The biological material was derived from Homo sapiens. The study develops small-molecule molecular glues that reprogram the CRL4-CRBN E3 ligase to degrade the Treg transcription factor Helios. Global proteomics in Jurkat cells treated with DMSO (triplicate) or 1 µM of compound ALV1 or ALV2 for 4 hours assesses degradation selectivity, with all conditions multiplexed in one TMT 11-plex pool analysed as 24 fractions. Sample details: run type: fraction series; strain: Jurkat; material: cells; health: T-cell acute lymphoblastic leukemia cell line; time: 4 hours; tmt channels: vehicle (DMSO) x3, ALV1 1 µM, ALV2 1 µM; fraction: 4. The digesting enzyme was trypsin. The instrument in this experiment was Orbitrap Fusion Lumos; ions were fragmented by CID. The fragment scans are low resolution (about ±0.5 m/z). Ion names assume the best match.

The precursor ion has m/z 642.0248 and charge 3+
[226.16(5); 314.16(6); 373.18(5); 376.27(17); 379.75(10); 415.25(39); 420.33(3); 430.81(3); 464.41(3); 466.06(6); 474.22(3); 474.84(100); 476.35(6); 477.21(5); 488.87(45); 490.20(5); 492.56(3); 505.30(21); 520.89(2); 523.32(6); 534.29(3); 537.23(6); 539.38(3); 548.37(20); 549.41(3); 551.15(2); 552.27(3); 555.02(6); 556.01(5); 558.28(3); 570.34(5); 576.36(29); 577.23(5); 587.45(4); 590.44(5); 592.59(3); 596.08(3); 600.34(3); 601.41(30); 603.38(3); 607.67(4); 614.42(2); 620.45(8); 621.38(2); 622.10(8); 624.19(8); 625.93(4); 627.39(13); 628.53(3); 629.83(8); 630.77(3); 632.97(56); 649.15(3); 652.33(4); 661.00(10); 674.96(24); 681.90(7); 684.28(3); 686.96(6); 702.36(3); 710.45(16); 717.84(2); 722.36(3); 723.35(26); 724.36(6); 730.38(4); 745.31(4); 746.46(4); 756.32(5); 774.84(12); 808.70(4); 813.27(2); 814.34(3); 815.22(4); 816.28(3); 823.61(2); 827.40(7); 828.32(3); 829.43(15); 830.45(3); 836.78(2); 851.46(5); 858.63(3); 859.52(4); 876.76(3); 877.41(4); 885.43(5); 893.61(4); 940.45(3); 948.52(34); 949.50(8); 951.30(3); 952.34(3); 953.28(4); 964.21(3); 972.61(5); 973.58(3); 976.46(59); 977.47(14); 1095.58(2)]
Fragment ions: y1 +K(+229.16) = 376.27, y2 +E = 505.30, y3 +A = 576.36, y4 +F = 723.35, y5 +Q = 851.46, y6 +P = 948.52, y6^2 = 474.84, y7 +F = 1095.58, y7^2 = 548.37, y10^2 +HMA = 717.84, b3 +(+229.16)-FLH = 627.39, b4^2 +M = 379.75, b5 +A = 829.43, b5^2 = 415.25, b6 +F = 976.46, b6^2 = 488.87, b8^2 +PQ = 601.41, b9^2 +F = 674.96, b10^2 +A = 710.45, y3-18 = 558.28, b11^2 or y11^2 = 774.84, y3 13C = 577.23, b3 13C = 628.53, y4 13C = 724.36, b5 13C = 830.45, y6 13C = 949.50, b6 13C = 977.47
Likeliest peptide: (+229.16)-FLHMAFPQFAEK(+229.16) (prob. 99%)
Modified residues: a TMT 6/10/11-plex tag on the N-terminus and a TMT 6/10/11-plex tag on K12 | Calculated mass: 1923.0483 Da | Matched intensity: 62% | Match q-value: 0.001 | Taxon: Homo sapiens | Measured neutral mass: 1923.053 Da